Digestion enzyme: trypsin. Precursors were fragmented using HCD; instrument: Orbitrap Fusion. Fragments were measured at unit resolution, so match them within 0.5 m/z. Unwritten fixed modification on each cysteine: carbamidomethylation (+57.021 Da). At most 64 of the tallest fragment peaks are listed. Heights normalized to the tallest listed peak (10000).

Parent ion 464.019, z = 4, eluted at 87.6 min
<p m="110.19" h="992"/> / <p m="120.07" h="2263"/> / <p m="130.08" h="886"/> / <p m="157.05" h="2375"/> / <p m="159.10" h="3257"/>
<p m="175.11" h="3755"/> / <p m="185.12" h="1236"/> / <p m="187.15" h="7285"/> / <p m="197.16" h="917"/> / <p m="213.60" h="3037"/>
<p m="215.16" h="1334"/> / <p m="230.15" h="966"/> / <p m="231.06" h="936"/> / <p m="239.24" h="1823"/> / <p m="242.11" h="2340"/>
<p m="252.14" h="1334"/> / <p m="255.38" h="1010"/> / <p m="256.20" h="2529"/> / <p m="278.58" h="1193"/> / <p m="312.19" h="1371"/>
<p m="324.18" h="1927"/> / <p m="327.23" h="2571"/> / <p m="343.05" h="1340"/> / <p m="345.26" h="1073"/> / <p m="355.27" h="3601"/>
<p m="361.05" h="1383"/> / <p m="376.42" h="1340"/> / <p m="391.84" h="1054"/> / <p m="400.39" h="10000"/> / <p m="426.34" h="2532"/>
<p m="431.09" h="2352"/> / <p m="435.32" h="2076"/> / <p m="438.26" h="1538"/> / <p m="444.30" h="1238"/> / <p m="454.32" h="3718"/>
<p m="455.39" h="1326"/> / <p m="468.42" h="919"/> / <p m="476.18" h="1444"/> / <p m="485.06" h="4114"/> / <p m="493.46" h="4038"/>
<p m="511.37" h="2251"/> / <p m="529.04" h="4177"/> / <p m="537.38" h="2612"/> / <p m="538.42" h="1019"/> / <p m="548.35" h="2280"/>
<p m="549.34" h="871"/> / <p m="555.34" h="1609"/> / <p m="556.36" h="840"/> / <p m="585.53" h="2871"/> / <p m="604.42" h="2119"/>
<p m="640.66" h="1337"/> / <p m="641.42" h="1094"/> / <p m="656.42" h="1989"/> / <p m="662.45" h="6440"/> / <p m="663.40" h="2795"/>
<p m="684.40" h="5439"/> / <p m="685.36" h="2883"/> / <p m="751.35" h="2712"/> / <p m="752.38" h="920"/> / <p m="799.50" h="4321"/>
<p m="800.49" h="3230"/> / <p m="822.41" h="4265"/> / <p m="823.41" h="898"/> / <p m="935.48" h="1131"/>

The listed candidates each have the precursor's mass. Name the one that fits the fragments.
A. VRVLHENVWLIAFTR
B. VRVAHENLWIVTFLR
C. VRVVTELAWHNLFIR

Answer C: VRVVTELAWHNLFIR. Matched b and y ions per candidate: 8 for A, 10 for B and 16 for C.

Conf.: secure
Ions assigned: 175.11: y1; 435.32: y3; 548.35: y4; 662.45: y5; 799.50: y6; 400.39: y6++; 493.46: y7++; 529.04: y8++; 256.20: b2; 355.27: b3; 454.32: b4; 555.34: b5; 684.40: b6; 537.38: b5-H2O; 327.23: a3; 656.42: a6; 585.53: y9++ or y14+++; 110.19: immonium H; 120.07: immonium F; 159.10: immonium W; 455.39: b4 13C; 538.42: b5-H2O 13C; 549.34: y4 13C; 663.40: y5 13C; 685.36: b6 13C